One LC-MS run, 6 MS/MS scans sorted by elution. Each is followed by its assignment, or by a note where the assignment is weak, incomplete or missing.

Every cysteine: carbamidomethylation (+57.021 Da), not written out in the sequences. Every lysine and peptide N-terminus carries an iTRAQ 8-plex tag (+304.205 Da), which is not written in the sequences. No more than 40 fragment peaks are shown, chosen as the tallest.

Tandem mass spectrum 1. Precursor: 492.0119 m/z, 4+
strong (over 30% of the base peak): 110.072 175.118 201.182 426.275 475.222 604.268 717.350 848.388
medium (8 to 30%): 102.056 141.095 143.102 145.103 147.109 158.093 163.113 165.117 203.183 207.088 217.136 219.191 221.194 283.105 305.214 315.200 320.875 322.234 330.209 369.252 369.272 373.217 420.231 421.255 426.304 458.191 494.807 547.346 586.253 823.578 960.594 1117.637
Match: KNHEMLEGNER 0.99
Chemical formula: C68[13C]14H137N25[15N]2O26S
Protein: Glutamate receptor 2 (Gria2, P19491)
Position in protein: 431-441
Ions assigned:
110.072,immonium H
158.093,y_1-17
175.118,y_1
330.209,b_3^3+
369.252,b_1^2+
373.217,b_4^3+
426.275,b_2^2+
458.191,y_4-17
475.222,y_4
494.807,b_3^2+
586.253,y_5-18
604.268,y_5
717.350,y_6
848.388,y_7
1117.637,b_4

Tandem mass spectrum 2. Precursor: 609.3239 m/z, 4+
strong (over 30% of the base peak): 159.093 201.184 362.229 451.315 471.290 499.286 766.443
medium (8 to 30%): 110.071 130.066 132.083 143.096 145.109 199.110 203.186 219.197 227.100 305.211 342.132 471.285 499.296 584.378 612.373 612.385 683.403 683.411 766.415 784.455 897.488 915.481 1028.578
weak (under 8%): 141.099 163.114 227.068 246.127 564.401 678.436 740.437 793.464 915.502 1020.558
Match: GHIATMLNSWPEDNIK 0.99
Chemical formula: C94[13C]14H172N28[15N]2O31S
Ions assigned:
110.071,immonium H
159.093,immonium W
227.100,internal-PE
305.211,cleaved tag
362.229,b_1
451.315,y_1
471.290,a_2
499.296,b_2
564.401,y_2
584.378,a_3
612.373,b_3
678.436,y_3
683.411,b_4
766.443,b_5-18
784.455,b_5
793.464,y_4
897.488,b_6-18
915.502,b_6
1028.578,b_7

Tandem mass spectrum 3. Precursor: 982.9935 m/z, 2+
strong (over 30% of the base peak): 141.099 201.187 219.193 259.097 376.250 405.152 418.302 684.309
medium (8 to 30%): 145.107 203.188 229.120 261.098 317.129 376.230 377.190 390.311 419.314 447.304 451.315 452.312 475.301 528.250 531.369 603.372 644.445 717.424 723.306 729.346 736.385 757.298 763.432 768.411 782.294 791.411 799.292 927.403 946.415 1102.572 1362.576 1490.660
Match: AVQGMLDFDYVCSR 0.90
Chemical formula: C78[13C]7H133N22[15N]O26S2
Protein: ATP-citrate synthase (Acly, P16638)
Position in protein: 507-520
Ions assigned:
317.129,internal-QGM
376.250,b_1
405.152,y_3-17
603.372,b_3
684.309,y_5
946.415,y_7
1362.576,y_11
1490.660,y_12

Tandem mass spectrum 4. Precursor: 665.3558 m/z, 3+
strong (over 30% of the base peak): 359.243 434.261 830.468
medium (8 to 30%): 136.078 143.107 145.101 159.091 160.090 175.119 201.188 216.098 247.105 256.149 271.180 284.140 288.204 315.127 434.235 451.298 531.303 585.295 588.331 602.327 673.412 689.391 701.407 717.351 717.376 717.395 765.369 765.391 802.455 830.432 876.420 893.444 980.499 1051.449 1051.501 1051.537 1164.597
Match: EPWLLASQYQDAIR 0.99
Chemical formula: C84[13C]7H140N23[15N]O26
Ions assigned:
136.078,immonium Y
159.091,immonium W
175.119,y_1
216.098,internal-SQ
271.180,y_2-17
284.140,internal-PW
288.204,y_2
359.243,y_3
434.261,b_1
531.303,b_2
585.295,y_5-17
602.327,y_5
689.391,a_3
717.395,b_3
765.391,y_6
830.468,b_4
876.420,y_7-17
893.444,y_7
980.499,y_8
1051.501,y_9
1164.597,y_10

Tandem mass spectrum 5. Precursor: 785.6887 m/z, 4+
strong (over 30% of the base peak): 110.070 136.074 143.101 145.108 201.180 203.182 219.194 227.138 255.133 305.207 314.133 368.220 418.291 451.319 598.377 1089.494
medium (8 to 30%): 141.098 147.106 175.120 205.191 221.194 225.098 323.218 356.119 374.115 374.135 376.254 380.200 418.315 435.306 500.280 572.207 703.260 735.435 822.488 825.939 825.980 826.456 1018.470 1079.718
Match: LKTQPTDEEMLFIYSHFK 0.90
Chemical formula: C124[13C]21H227N32[15N]3O39S
Protein: Acyl-CoA-binding protein (Dbi, P11030)
Position in protein: 16-33
Ions assigned:
110.070,immonium H
136.074,immonium Y
305.207,cleaved tag
314.133,internal-PTD
368.220,y_3^2+
374.115,internal-DEE
418.291,b_1
451.319,y_1
598.377,y_2
735.435,y_3
822.488,y_4
825.939,b_9^2+
1079.718,b_4

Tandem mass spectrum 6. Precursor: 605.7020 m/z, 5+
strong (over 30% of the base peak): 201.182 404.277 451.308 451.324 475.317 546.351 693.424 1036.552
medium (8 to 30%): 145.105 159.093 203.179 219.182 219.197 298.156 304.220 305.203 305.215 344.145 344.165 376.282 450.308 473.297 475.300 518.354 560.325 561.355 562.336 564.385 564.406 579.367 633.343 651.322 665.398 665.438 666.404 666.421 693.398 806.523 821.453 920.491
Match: VSCLGVTDDGMAVATGSWDSFLK 0.60 / something else 0.40
Ions assigned:
159.093,immonium W
305.215,cleaved tag
376.282,a_1
404.277,b_1
451.324,y_1
473.297,b_2-18
564.406,y_2
633.343,b_3-18
821.453,b_5

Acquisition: Sample species: Rattus norvegicus. Enzyme used for proteolysis: trypsin. Data acquired on TripleTOF 5600.